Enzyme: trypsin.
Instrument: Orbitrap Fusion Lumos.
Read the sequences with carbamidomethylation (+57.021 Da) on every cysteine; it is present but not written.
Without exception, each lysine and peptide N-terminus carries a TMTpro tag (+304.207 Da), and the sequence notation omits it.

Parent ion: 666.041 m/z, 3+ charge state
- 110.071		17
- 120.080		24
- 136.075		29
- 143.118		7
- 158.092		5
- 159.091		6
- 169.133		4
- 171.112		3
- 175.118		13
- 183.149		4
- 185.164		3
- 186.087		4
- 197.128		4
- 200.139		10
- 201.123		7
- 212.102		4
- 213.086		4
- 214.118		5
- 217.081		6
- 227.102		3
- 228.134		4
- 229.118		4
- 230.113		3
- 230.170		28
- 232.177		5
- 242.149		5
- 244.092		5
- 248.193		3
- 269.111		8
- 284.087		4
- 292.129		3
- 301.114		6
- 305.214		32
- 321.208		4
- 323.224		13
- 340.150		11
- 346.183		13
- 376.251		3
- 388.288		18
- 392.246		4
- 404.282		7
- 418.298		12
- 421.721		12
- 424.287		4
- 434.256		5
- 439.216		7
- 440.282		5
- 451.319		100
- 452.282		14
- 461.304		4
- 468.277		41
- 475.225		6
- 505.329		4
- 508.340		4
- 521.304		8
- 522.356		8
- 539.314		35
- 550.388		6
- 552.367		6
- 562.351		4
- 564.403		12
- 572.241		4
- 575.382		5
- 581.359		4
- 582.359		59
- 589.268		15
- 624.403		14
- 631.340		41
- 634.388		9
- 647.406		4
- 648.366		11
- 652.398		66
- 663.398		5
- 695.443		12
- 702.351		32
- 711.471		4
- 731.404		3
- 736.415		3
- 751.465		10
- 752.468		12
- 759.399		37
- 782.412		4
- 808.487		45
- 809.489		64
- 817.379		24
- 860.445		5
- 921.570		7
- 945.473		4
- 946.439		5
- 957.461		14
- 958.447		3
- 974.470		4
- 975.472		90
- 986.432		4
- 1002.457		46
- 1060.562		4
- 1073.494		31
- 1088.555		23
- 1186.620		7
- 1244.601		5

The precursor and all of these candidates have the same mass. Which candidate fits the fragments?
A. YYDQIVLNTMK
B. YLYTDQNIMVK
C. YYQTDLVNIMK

Option C: YYQTDLVNIMK. Ion types: b and y; matched: 4 for A, 5 for B and 10 for C.

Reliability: very strong
Fragment annotation:
y1: 451.32
b5: 975.47
y4: 809.49
y2: 582.36
b1: 468.28
b2: 631.34
b3: 759.40
tag ion: 305.21
immonium Y: 136.08
b6: 1088.56
b5-18: 957.46
y3: 695.44
b4: 860.45
a1: 440.28
a6: 1060.56
a3: 731.40
b5-17: 958.45
Probable co-eluting peptide: FSLVGIAGQDLNEGNR/3 at m/z 665.36, with y1 175.12, y3 346.18, y4 475.23, b2 539.31, y5 589.27, b3 652.40, y6 702.35, b4 751.47, b5 808.49, y7 817.38, b6 921.57, y9 1002.46, y10 1073.49